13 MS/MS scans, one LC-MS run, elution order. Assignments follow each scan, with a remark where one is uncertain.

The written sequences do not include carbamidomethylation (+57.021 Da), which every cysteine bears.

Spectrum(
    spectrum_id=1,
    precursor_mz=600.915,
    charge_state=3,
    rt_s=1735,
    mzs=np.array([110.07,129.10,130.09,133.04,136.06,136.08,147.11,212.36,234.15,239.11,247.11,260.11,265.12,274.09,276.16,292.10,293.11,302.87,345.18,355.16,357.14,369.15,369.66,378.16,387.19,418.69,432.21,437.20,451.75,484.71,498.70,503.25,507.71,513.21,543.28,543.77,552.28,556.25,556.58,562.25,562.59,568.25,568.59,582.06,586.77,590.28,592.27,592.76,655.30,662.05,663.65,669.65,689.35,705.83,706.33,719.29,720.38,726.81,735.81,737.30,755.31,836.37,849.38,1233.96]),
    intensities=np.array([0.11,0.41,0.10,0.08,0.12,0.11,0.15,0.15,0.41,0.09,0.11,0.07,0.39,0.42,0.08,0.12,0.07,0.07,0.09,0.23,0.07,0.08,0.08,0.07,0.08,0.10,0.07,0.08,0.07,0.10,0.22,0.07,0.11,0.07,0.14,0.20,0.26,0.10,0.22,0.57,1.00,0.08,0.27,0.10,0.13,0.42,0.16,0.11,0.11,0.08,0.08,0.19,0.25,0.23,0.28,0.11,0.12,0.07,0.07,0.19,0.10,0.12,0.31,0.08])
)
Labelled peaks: 147.11 (y_1 +K) | 234.15 (y_2 +S) | 293.11 (b_2 +EY) | 755.31 (b_6) | 378.16 (b_6 2+) | 507.71 (b_8 2+ +VC) | 129.10 (y_1-H2O) | 130.09 (y_1-NH3) | 345.18 (y_3-H2O) | 432.21 (y_4-H3PO4) | 503.25 (y_5-H3PO4) | 590.28 (y_6-H3PO4) | 689.35 (y_7-H3PO4) | 849.38 (y_8-H3PO4) | 586.77 (y_11-H3PO4 2+) | 655.30 (y_12-H3PO4 2+) | 705.83 (y_13-H3PO4 2+) | 513.21 (b_4-H2O) | 737.30 (b_6-H2O) | 369.15 (b_6-H2O 2+) | 836.37 (b_7-H2O) | 418.69 (b_7-H2O 2+) | 498.70 (b_8-H2O 2+) | 265.12 (a_2) | 568.25 (precursor-H3PO4 3+) | 110.07 (H immonium) | 133.04 (C(cam) immonium) | 136.08 (Y immonium) | 706.33 (y_13-H3PO4 2+ 13C)
Call: EYTHSHVCVSAS(ph)ESK [0.70]; alternatively EYTHSHVCVS(ph)ASESK [0.20]; alternatively EYTHSHVCVSASES(ph)K [0.05]

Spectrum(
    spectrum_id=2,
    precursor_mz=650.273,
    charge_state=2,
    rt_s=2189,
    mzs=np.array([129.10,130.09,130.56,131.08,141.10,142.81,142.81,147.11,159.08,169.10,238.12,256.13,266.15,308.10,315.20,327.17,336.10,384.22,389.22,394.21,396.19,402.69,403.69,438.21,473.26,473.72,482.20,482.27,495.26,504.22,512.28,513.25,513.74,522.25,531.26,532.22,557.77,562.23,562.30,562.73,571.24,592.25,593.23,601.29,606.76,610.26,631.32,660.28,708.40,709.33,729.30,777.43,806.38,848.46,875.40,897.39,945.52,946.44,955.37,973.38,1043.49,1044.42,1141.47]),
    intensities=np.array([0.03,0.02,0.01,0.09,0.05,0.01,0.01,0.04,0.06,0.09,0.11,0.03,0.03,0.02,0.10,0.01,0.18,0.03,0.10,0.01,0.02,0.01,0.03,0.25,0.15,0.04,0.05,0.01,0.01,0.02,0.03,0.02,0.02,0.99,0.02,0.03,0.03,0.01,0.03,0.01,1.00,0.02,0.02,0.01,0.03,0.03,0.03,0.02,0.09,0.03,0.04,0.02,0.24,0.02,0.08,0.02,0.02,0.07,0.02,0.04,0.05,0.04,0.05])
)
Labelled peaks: 147.11 (y_1 +K) | 315.20 (y_3 +PA) | 482.20 (y_4 +S(ph)) | 610.26 (y_5 +Q) | 709.33 (y_6 +V) | 806.38 (y_7 +P) | 403.69 (y_7 2+) | 973.38 (y_8 +S(ph)) | 1044.42 (y_9 +A) | 1141.47 (y_10 +P) | 571.24 (y_10 2+) | 606.76 (y_11 2+ +A) | 159.08 (b_2 +SA) | 256.13 (b_3 +P) | 327.17 (b_4 +A) | 129.10 (y_1-H2O) | 130.09 (y_1-NH3) | 384.22 (y_4-H3PO4) | 512.28 (y_5-H3PO4) | 592.25 (y_5-H2O) | 593.23 (y_5-NH3) | 708.40 (y_7-H3PO4) | 875.40 (y_8-H3PO4) | 955.37 (y_8-H2O) | 438.21 (y_8-H3PO4 2+) | 946.44 (y_9-H3PO4) | 473.72 (y_9-H3PO4 2+) | 1043.49 (y_10-H3PO4) | 522.25 (y_10-H3PO4 2+) | 562.23 (y_10-H2O 2+) | 562.73 (y_10-NH3 2+) | 557.77 (y_11-H3PO4 2+) | 238.12 (b_3-H2O) | 396.19 (b_5-H3PO4) | 131.08 (a_2) | 601.29 (precursor-H3PO4 2+) | 141.10 (int. AP-CO) | 169.10 (int. AP) | 336.10 (int. PAS(ph)) | 532.22 (int. PAS(ph)PV) | 660.28 (int. PAS(ph)PVQ)
Call: SAPAS(ph)PVQS(ph)PAK [0.99]
Residues the ladder does not order: P10-A11

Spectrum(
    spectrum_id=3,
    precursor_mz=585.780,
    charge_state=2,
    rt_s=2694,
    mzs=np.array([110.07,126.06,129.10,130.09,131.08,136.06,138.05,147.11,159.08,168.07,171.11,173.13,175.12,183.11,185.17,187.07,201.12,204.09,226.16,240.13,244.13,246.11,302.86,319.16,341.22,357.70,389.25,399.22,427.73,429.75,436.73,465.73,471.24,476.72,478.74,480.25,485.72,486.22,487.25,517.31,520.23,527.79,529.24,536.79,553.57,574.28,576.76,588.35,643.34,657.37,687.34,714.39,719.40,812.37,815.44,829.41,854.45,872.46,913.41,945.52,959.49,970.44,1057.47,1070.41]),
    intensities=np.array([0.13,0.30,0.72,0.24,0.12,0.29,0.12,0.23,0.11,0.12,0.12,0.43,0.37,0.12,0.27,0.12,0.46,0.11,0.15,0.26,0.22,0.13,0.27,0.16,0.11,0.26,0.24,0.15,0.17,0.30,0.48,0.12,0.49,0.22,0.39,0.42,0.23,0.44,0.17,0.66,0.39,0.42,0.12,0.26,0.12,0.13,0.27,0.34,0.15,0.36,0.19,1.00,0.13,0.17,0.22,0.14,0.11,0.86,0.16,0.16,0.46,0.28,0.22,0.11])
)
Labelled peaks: 175.12 (y_1 +R) | 389.25 (y_3 +TI) | 517.31 (y_5 +GA) | 588.35 (y_6 +A) | 812.37 (y_8 +GS(ph)) | 913.41 (y_9 +T) | 970.44 (y_10 +G) | 485.72 (y_10 2+) | 1057.47 (y_11 +S) | 529.24 (y_11 2+) | 201.12 (b_2 +LS) | 657.37 (y_7-H3PO4) | 714.39 (y_8-H3PO4) | 357.70 (y_8-H3PO4 2+) | 815.44 (y_9-H3PO4) | 872.46 (y_10-H3PO4) | 436.73 (y_10-H3PO4 2+) | 476.72 (y_10-H2O 2+) | 959.49 (y_11-H3PO4) | 480.25 (y_11-H3PO4 2+) | 520.23 (y_11-H2O 2+) | 183.11 (b_2-H2O) | 240.13 (b_3-H2O) | 173.13 (a_2) | 536.79 (precursor-H3PO4 2+) | 131.08 (int. GT-CO) | 159.08 (int. GT) | 246.11 (int. SGT)
Call: LSGTGS(ph)AGATIR [0.99]
Residues the ladder does not order: G5-S6, G8-A9, T10-I11

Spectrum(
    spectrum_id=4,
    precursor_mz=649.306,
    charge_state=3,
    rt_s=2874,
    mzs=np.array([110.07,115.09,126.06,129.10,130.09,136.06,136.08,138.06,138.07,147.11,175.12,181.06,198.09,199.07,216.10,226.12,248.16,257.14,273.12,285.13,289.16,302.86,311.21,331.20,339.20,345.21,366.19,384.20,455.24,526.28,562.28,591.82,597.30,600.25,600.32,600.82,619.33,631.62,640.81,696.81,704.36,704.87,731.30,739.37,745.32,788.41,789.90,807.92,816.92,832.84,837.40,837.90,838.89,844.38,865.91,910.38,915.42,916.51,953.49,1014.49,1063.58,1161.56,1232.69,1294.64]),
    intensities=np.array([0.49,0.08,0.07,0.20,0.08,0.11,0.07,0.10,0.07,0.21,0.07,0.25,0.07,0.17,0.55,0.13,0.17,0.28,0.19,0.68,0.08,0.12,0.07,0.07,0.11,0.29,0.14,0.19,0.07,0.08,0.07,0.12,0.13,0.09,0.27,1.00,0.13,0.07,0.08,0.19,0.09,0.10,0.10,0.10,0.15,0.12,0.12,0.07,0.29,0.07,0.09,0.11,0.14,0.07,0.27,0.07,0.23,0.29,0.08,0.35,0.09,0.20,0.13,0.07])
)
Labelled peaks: 147.11 (y_1 +K) | 248.16 (y_2 +T) | 345.21 (y_3 +P) | 739.37 (y_6 +HEQ) | 696.81 (y_12 2+) | 837.40 (y_15 2+ +PAL) | 865.91 (y_16 2+ +G) | 216.10 (b_2 +SQ) | 273.12 (b_3 +G) | 129.10 (y_1-H2O) | 130.09 (y_1-NH3) | 597.30 (y_11-H3PO4 2+) | 1294.64 (y_12-H3PO4) | 704.36 (y_13-H3PO4 2+) | 788.41 (y_15-H3PO4 2+) | 816.92 (y_16-H3PO4 2+) | 198.09 (b_2-H2O) | 199.07 (b_2-NH3) | 226.12 (int. GPA) | 339.20 (int. GPAL) | 110.07 (H immonium) | 704.87 (y_13-H3PO4 2+ 13C) | 837.90 (y_15 2+ 13C)
Call: SQGPALTASQS(ph)VHEQPTK [0.50]; alternatively SQGPALTAS(ph)QSVHEQPTK [0.45]

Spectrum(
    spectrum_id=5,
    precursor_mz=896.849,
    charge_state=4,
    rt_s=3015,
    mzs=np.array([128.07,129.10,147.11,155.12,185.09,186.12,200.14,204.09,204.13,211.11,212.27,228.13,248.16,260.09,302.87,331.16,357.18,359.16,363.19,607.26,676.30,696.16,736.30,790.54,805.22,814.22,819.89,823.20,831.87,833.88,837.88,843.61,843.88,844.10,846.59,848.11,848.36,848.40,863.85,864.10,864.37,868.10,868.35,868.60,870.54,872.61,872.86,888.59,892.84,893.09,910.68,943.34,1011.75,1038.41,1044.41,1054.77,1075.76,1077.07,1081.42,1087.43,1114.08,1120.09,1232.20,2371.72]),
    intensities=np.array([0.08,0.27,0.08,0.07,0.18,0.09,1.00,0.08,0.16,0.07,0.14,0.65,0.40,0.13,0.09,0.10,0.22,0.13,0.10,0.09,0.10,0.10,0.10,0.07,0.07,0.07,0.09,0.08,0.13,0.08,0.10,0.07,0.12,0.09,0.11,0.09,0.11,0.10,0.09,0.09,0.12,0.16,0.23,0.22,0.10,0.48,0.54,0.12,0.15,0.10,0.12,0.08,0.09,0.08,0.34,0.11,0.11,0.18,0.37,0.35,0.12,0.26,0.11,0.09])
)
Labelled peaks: 147.11 (y_1 +K) | 204.13 (y_2 +G) | 676.30 (y_6) | 228.13 (b_2 +NL) | 357.18 (b_3 +E) | 129.10 (y_1-H2O) | 186.12 (y_2-H2O) | 211.11 (b_2-NH3) | 200.14 (a_2) | 331.16 (int. KSD)
Call: NLES(ph)EGKPEDEGS(ph)TEDEGKSDEEEKPDMEGK [0.15]; alternatively NLES(ph)EGKPEDEGSTEDEGKS(ph)DEEEKPDMEGK [0.10]; alternatively NLESEGKPEDEGS(ph)TEDEGKS(ph)DEEEKPDMEGK [0.10]; alternatively NLES(ph)EGKPEDEGST(ph)EDEGKSDEEEKPDMEGK [0.10]; alternatively other [0.55]

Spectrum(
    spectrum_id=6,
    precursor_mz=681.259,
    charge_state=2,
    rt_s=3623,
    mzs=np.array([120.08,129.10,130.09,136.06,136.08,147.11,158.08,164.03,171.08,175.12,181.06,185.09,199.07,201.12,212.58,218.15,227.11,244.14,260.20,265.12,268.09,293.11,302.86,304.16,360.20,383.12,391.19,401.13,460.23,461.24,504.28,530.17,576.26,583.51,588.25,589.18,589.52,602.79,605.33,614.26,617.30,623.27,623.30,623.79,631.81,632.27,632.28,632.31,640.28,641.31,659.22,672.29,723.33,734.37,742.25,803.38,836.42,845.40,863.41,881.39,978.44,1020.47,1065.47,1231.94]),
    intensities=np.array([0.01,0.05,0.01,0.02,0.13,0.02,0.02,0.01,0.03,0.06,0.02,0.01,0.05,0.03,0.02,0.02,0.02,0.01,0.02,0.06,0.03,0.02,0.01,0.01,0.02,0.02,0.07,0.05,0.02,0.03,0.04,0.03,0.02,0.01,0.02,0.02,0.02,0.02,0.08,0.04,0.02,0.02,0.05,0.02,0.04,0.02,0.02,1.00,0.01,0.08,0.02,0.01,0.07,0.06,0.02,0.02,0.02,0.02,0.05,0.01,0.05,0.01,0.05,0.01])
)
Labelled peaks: 175.12 (y_1 +R) | 304.16 (y_2 +E) | 391.19 (y_3 +S) | 504.28 (y_4 +L) | 605.33 (y_5 +T) | 734.37 (y_6 +E) | 863.41 (y_7 +E) | 978.44 (y_8 +D) | 1065.47 (y_9 +S) | 845.40 (y_7-H2O) | 199.07 (b_2-H3PO4) | 401.13 (b_4-H3PO4) | 530.17 (b_5-H3PO4) | 659.22 (b_6-H3PO4) | 632.27 (precursor-H3PO4 2+)
Call: (ac)-S(ph)SSDEETLSER [0.55]; alternatively (ac)-SS(ph)SDEETLSER [0.40]

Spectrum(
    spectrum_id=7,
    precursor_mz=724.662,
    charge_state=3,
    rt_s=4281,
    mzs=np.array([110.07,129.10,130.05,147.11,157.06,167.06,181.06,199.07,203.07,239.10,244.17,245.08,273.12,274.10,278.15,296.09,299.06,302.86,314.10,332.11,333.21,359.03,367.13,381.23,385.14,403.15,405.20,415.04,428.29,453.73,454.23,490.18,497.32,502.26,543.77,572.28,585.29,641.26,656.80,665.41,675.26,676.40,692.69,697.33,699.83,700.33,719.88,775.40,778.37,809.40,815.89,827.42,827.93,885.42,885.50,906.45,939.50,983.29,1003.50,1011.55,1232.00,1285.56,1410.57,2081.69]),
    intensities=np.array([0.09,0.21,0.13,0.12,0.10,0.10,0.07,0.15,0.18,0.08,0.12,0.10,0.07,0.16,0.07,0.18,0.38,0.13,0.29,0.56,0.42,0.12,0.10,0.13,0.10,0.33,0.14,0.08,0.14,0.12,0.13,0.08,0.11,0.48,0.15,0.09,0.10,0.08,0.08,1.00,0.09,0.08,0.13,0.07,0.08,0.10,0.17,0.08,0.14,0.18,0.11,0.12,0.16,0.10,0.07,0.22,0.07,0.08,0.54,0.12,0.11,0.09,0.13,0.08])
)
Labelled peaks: 147.11 (y_1 +K) | 381.23 (y_3 +PH) | 809.40 (y_7) | 405.20 (y_7 2+) | 906.45 (y_8 +P) | 453.73 (y_8 2+) | 1003.50 (y_9 +P) | 502.26 (y_9 2+) | 1285.56 (y_11 +TT(ph)) | 699.83 (y_12 2+ +I) | 885.42 (y_16 2+) | 130.05 (b_1 +(ac)-S) | 332.11 (b_3 +SD) | 403.15 (b_4 +A) | 490.18 (b_5 +S) | 675.26 (b_7 +QG) | 129.10 (y_1-H2O) | 939.50 (y_9-CH4SO) | 543.77 (y_10-H3PO4 2+) | 199.07 (b_2-H2O) | 314.10 (b_3-H2O) | 385.14 (b_4-H2O) | 203.07 (int. SD) | 273.12 (int. SQG) | 274.10 (int. SDA) | 110.07 (H immonium) | 454.23 (y_8 2+ 13C) | 700.33 (y_12 2+ 13C)
Call: (ac)-SSDASQGVITT(ph)PPPPSM(ox)PHK [0.95]
Residues the ladder does not order: S2-D3, Q6-G7, T10-T11, P14-M17, P18-H19

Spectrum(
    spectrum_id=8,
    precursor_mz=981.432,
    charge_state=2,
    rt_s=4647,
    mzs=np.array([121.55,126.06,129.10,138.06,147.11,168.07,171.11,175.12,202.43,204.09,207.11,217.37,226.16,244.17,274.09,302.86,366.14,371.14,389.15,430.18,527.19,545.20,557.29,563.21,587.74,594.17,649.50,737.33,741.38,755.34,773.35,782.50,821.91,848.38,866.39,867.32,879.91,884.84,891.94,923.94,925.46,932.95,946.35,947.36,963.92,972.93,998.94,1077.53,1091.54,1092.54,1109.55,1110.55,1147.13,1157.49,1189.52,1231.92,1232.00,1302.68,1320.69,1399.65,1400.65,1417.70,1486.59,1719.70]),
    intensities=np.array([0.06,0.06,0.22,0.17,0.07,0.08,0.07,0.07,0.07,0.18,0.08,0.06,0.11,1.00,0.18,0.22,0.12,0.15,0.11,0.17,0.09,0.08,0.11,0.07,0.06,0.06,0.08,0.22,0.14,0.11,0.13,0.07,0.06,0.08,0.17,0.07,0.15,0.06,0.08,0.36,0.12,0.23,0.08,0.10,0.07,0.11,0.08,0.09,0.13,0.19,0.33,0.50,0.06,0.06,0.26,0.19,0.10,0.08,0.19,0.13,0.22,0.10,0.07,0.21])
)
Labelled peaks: 147.11 (y_1 +K) | 244.17 (y_2 +P) | 557.29 (y_5 +PTD) | 741.38 (y_7 +PS) | 925.46 (y_9 +PS) | 1189.52 (y_11 +PS(ph)) | 1399.65 (y_13 +PI) | 389.15 (b_4) | 563.21 (b_6 +SS) | 773.35 (b_8 +PI) | 129.10 (y_1-H2O) | 226.16 (y_2-H2O) | 1091.54 (y_11-H3PO4) | 371.14 (b_4-H2O) | 545.20 (b_6-H2O) | 755.34 (b_8-H2O) | 1157.49 (b_12-CH4SO)
Call: M(ox)GPSSSPIPS(ph)PSPSPTDPK [0.85]; alternatively other [0.15]
Residues the ladder does not order: M1-S4, P7-I8, P9-S10, P11-S12, P13-S14, P15-D17

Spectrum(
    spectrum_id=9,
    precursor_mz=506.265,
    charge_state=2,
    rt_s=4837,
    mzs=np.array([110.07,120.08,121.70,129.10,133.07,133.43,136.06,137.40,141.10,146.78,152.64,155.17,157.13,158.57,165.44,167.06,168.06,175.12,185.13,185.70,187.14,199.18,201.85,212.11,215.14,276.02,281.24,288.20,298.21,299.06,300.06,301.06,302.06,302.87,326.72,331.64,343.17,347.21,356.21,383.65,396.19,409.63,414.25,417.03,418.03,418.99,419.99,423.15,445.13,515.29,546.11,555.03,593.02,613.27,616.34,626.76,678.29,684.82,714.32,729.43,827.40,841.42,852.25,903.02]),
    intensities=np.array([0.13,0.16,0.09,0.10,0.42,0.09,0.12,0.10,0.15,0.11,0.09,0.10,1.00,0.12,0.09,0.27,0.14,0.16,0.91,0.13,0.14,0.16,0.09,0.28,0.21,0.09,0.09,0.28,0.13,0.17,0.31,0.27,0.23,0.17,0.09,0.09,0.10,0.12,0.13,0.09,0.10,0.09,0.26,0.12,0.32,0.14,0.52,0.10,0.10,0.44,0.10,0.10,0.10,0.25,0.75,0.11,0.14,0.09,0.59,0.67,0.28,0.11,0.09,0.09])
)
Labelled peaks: 175.12 (y_1 +R) | 288.20 (y_2 +L) | 613.27 (y_5 +TGS(ph)) | 714.32 (y_6 +T) | 827.40 (y_7 +L) | 185.13 (b_2 +AL) | 298.21 (b_3 +L) | 414.25 (y_4-H3PO4) | 515.29 (y_5-H3PO4) | 616.34 (y_6-H3PO4) | 729.43 (y_7-H3PO4) | 157.13 (a_2) | 187.14 (int. LT-CO) | 215.14 (int. LT)
Call: ALLTTGS(ph)LR [0.95]
Residues the ladder does not order: A1-L2, T5-S7

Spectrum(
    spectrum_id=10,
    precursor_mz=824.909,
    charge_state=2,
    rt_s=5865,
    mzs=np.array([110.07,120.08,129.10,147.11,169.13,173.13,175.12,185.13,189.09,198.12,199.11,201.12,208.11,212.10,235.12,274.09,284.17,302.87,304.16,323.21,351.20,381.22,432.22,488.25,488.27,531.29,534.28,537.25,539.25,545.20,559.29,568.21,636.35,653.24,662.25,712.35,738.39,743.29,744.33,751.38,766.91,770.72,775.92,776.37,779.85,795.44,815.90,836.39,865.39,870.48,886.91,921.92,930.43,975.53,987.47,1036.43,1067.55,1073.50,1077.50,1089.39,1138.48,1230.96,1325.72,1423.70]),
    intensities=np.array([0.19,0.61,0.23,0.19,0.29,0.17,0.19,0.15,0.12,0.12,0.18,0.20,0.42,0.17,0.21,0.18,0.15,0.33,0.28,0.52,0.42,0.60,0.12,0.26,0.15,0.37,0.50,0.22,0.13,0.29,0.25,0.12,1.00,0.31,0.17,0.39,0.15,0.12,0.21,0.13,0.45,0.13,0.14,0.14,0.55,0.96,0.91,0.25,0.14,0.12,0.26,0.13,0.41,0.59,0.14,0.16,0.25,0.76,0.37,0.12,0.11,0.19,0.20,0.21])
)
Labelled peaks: 175.12 (y_1 +R) | 304.16 (y_2 +E) | 488.25 (y_4 +PS) | 795.44 (y_7 +PPL) | 1073.50 (y_9 +PT(ph)) | 537.25 (y_9 2+) | 1423.70 (y_13) | 712.35 (y_13 2+) | 975.53 (y_9-H3PO4) | 488.27 (y_9-H3PO4 2+) | 1325.72 (y_13-H3PO4) | 208.11 (b_2-H2O) | 559.29 (b_6-NH3) | 198.12 (a_2) | 775.92 (precursor-H3PO4 2+) | 815.90 (precursor-H2O 2+) | 351.20 (int. PGPV)
Call: QPPGPVPT(ph)PPLPSER [0.90]
Residues the ladder does not order: Q1-P2, P3-V6, P7-T8, P9-L11, P12-S13

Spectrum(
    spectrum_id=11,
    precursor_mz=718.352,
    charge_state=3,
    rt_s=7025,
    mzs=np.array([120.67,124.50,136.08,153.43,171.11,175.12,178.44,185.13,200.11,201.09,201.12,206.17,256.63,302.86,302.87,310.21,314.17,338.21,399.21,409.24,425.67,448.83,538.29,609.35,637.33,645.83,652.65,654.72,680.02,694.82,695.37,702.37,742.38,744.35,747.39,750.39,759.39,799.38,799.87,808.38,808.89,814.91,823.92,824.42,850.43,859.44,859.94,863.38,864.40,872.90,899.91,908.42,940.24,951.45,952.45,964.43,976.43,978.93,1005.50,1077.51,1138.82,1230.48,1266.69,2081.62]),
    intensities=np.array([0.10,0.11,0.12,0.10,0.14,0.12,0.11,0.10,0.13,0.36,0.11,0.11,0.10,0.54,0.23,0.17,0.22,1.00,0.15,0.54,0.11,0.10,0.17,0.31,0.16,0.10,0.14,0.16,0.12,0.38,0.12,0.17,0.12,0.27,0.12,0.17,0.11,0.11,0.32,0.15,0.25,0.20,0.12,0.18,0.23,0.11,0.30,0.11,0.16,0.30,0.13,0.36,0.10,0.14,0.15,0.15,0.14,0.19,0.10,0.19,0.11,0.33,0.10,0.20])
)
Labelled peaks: 175.12 (y_1 +R) | 399.21 (y_3 +HS) | 200.11 (y_3 2+) | 609.35 (y_5 +PL) | 863.38 (y_7 +SS(ph)) | 964.43 (y_8 +T) | 1077.51 (y_9 +I) | 694.82 (y_12 2+ +SSH) | 744.35 (y_13 2+ +V) | 808.38 (y_14 2+ +Q) | 872.90 (y_15 2+ +E) | 908.42 (y_16 2+ +A) | 338.21 (b_3 +(pyro)-QLL) | 409.24 (b_4 +A) | 538.29 (b_5 +E) | 645.83 (b_12 2+) | 695.37 (y_13-H3PO4 2+) | 759.39 (y_14-H3PO4 2+) | 799.38 (y_14-H2O 2+) | 799.87 (y_14-NH3 2+) | 823.92 (y_15-H3PO4 2+) | 859.44 (y_16-H3PO4 2+) | 899.91 (y_16-NH3 2+) | 637.33 (b_12-NH3 2+) | 310.21 (a_3) | 185.13 (int. LA) | 201.09 (int. AE) | 314.17 (int. LAE) | 808.89 (y_14 2+ 13C) | 824.42 (y_15-H3PO4 2+ 13C)
Call: (pyro)-QLLAEQVSSHITSS(ph)PLHSR [0.80]; alternatively (pyro)-QLLAEQVSSHITS(ph)SPLHSR [0.10]

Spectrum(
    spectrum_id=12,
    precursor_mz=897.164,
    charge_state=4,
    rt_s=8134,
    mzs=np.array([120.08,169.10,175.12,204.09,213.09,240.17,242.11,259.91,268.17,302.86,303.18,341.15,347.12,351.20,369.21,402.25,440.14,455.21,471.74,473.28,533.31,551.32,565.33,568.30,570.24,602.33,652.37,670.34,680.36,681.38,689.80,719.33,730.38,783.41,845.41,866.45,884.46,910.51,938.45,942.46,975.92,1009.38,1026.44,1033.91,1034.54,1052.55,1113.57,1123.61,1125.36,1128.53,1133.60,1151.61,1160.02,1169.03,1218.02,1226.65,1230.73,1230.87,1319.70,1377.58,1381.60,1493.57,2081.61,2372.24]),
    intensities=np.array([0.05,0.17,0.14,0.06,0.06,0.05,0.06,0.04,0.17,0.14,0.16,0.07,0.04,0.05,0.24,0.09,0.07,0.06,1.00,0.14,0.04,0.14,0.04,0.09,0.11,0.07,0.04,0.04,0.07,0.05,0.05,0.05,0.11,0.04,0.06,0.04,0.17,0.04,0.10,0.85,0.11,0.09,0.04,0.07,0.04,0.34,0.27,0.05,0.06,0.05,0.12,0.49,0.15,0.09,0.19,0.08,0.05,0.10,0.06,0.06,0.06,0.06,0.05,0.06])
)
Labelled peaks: 175.12 (y_1 +R) | 303.18 (y_2 +Q) | 402.25 (y_3 +V) | 473.28 (y_4 +A) | 602.33 (y_5 +E) | 730.38 (y_6 +Q) | 845.41 (y_7 +D) | 942.46 (y_8 +P) | 471.74 (y_8 2+) | 1128.53 (y_10 +GE) | 1033.91 (y_18 2+) | 1218.02 (y_22 2+) | 242.11 (b_3 +GPS) | 551.32 (b_6 +PLV) | 652.37 (b_7 +T) | 783.41 (b_8 +M) | 884.46 (b_9 +T) | 1052.55 (b_11 +PA) | 1151.61 (b_12 +V) | 1319.70 (b_14 +PA) | 1169.03 (y_22-H3PO4 2+) | 533.31 (b_6-H2O) | 866.45 (b_9-H2O) | 1034.54 (b_11-H2O) | 1133.60 (b_12-H2O) | 1123.61 (a_12) | 169.10 (int. PA) | 213.09 (int. PD) | 268.17 (int. PAV) | 341.15 (int. PDQ) | 369.21 (int. TPAV) | 565.33 (int. PAVTPV) | 570.24 (int. PVDEE)
Call: GPSPLVTMTPAVPAVTPVDEES(ph)SDGEPDQEAVQR [0.40]; alternatively GPSPLVTMTPAVPAVTPVDEESS(ph)DGEPDQEAVQR [0.40]; alternatively GPSPLVTMTPAVPAVT(ph)PVDEESSDGEPDQEAVQR [0.15]

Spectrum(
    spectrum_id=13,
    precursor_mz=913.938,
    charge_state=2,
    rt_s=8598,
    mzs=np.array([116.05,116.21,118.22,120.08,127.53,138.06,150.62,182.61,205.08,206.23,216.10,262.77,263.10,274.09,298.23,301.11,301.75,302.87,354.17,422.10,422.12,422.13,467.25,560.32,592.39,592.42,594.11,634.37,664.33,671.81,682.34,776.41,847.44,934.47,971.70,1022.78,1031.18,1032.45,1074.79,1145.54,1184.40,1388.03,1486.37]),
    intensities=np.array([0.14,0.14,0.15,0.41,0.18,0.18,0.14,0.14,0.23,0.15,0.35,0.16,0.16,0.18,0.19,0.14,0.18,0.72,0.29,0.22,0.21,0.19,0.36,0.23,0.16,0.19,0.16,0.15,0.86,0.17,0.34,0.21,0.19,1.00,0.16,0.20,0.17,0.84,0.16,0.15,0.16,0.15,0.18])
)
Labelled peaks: 560.32 (y_6) | 1032.45 (y_10) | 1145.54 (y_11 +I) | 354.17 (b_3 +(pyro)-QIE) | 467.25 (b_4 +I) | 682.34 (b_6 +NT) | 776.41 (y_8-H3PO4) | 847.44 (y_9-H3PO4) | 934.47 (y_10-H3PO4) | 671.81 (y_13-H2O 2+) | 664.33 (b_6-H2O) | 216.10 (int. NT) | 120.08 (F immonium)
Call: (pyro)-QIEINTISAS(ph)FGGLASR [0.80]; alternatively (pyro)-QIEINTISASFGGLAS(ph)R [0.05]

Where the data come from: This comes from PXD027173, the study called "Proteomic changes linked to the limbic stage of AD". Sample species: Homo sapiens. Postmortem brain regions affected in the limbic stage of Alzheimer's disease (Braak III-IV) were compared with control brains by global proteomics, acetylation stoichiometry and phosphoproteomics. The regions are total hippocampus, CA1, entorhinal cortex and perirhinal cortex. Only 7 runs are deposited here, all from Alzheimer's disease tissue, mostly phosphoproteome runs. Sample details: material: brain tissue, entorhinal cortex; clinical group: Alzheimer's disease (Braak stage III-IV); extract: Fe(III)-IMAC phosphopeptide enrichment. The digestion used trypsin. For these measurements the instrument was Q Exactive HF and fragmentation was done by HCD.